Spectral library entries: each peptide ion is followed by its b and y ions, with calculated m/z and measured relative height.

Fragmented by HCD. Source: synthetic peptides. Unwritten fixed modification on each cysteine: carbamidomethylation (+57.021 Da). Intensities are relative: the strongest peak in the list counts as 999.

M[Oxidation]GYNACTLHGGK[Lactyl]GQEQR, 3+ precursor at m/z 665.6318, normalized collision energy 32
BEGIN PEAKS
175.12 999 y1
205.06 545 b2
303.18 350 y2
368.13 235 b3
534.76 183 y9^2+
560.28 37 y4
617.30 858 y5
641.83 460 y11^2+
874.44 400 y7
924.43 492 y16^2+
931.46 985 y8
1068.52 473 y9
1282.65 46 y11
END PEAKS

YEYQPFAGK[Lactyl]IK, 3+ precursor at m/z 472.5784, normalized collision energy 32
BEGIN PEAKS
147.11 292 y1
260.20 113 y2
293.11 689 b2
294.69 44 y5^2+
416.75 185 y7^2+
456.18 298 b3
460.31 145 y3
517.33 437 y4
578.77 6 b9^2+
584.24 211 b4
588.37 999 y5
626.83 25 y10^2+
635.31 16 b10^2+
681.29 73 b5
735.44 171 y6
828.36 41 b6
832.49 110 y7
END PEAKS

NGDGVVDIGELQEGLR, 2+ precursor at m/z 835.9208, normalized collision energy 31
BEGIN PEAKS
172.07 258 b2
175.12 181 y1
287.10 212 b3
288.20 21 y2
344.12 448 b4
345.22 186 y3
443.19 230 b5
474.27 111 y4
507.78 22 y9^2+
542.26 70 b6
565.30 3 y10^2+
602.33 102 y5
614.83 7 y11^2+
657.28 63 b7
692.88 2 y13^2+
715.41 209 y6
770.37 34 b8
844.45 128 y7
901.47 999 y8
956.43 5 b10
1014.56 501 y9
1129.58 842 y10
1197.57 3 b12
1228.65 854 y11
1326.62 1 b13
1327.72 64 y12
1383.64 1 b14
1384.74 116 y13
1499.77 17 y14
END PEAKS

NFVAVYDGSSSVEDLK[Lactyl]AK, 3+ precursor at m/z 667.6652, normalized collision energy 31
BEGIN PEAKS
147.11 198 y1
218.15 302 y2
262.12 29 b2
388.21 15 y6^2+
418.27 489 y3
481.26 9 y8^2+
531.35 270 y4
646.38 428 y5
735.85 30 y13^2+
775.42 999 y6
785.39 13 y14^2+
809.38 13 b7
870.44 22 y16^2+
874.49 304 y7
961.52 378 y8
1048.55 185 y9
1470.70 28 y13
END PEAKS

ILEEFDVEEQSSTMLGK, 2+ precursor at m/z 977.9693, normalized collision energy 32
BEGIN PEAKS
147.11 999 y1
204.13 727 y2
227.18 552 b2
317.22 121 y3
356.22 369 b3
448.26 303 y4
549.31 230 y5
636.34 371 y6
747.36 378 b6
846.42 60 b7
980.47 352 y9
1109.51 326 y10
1208.58 186 y11
1323.61 71 y12
1470.68 279 y13
1507.68 66 b13
1599.72 153 y14
1751.80 25 b15
1841.85 37 y16
END PEAKS

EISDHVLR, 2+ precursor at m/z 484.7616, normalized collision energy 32
BEGIN PEAKS
175.12 369 y1
243.13 144 b2
262.67 325 y4^2+
288.20 287 y2
291.63 1 b5^2+
320.18 102 y5^2+
330.17 14 b3
363.70 467 y6^2+
387.27 278 y3
420.24 148 y7^2+
445.19 4 b4
524.33 423 y4
582.25 26 b5
639.36 171 y5
681.32 23 b6
726.39 999 y6
794.40 10 b7
839.47 26 y7
END PEAKS

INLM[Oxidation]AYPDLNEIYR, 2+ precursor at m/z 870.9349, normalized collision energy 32
BEGIN PEAKS
175.12 104 y1
228.13 363 b2
338.18 36 y2
341.22 171 b3
451.27 40 y3
488.25 52 b4
510.26 17 y8^2+
559.29 50 b5
580.31 25 y4
591.79 14 y9^2+
694.35 39 y5
700.83 6 y11^2+
722.35 58 b6
757.37 8 y12^2+
807.44 179 y6
814.39 3 y13^2+
819.41 8 b7
922.46 58 y7
934.43 9 b8
1019.52 999 y8
1047.52 2 b9
1161.56 1 b10
1182.58 191 y9
1253.62 270 y10
1400.65 47 y11
1513.74 2 y12
END PEAKS

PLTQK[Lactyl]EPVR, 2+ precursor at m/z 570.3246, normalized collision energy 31
BEGIN PEAKS
175.12 364 y1
211.14 406 b2
274.19 23 y2
312.19 54 b3
350.70 42 y5^2+
371.24 317 y3
414.73 52 y6^2+
440.25 70 b4
465.26 102 y7^2+
500.28 84 y4
521.80 35 y8^2+
640.37 16 b5
700.40 183 y5
769.41 113 b6
828.46 178 y6
929.51 999 y7
1042.59 222 y8
END PEAKS

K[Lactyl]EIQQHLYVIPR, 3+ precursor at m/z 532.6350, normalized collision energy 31
BEGIN PEAKS
175.12 137 y1
222.13 10 b3^2+
272.17 56 y2
324.20 4 y5^2+
385.26 23 y3
418.72 113 b6^2+
475.26 21 b7^2+
484.32 24 y4
606.32 69 b9^2+
633.87 31 y10^2+
647.39 77 y5
698.39 32 y11^2+
699.37 15 b5
760.47 40 y6
836.43 999 b6
897.53 1 y7
END PEAKS

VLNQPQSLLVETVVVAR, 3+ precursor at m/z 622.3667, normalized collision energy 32
BEGIN PEAKS
175.12 992 y1
213.16 141 b2
246.16 178 y2
345.22 257 y3
387.23 146 y7^2+
444.29 410 y4
455.26 446 b4
493.31 106 y9^2+
543.36 279 y5
644.41 221 y6
767.40 109 b7
773.45 999 y7
872.52 504 y8
880.49 353 b8
993.57 175 b9
END PEAKS

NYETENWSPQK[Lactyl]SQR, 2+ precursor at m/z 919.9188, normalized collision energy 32
BEGIN PEAKS
175.12 260 y1
278.11 256 b2
303.18 44 y2
390.21 157 y3
407.16 188 b3
590.33 37 y4
637.25 7 b5
718.38 48 y5
751.29 37 b6
815.44 612 y6
902.47 999 y7
937.37 31 b7
1088.55 111 y8
1202.59 162 y9
1331.63 44 y10
1432.68 144 y11
1561.72 34 y12
END PEAKS

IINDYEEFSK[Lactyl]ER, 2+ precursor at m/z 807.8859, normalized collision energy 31
BEGIN PEAKS
175.12 709 y1
227.18 521 b2
304.16 167 y2
341.22 190 b3
456.25 222 b4
504.28 175 y3
591.31 539 y4
619.31 5 b5
656.31 22 b10^2+
694.80 26 y10^2+
738.38 481 y5
751.34 53 y11^2+
867.42 727 y6
877.39 24 b7
996.46 818 y7
1111.49 27 b9
1159.53 524 y8
1274.55 297 y9
1388.60 999 y10
1501.68 39 y11
END PEAKS

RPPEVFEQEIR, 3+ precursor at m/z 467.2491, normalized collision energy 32
BEGIN PEAKS
175.12 774 y1
209.13 17 y3^2+
240.63 49 b4^2+
254.16 127 b2
273.16 64 y4^2+
288.20 542 y2
290.17 30 b5^2+
363.70 70 b6^2+
417.25 285 y3
428.22 162 b7^2+
480.26 928 b4
492.25 31 b8^2+
545.30 658 y4
556.77 35 b9^2+
573.79 2 y9^2+
579.32 999 b5
613.31 81 b10^2+
622.32 43 y10^2+
674.35 749 y5
726.39 330 b6
821.42 261 y6
855.44 70 b7
920.48 32 y7
983.49 5 b8
1049.53 6 y8
1112.54 9 b9
END PEAKS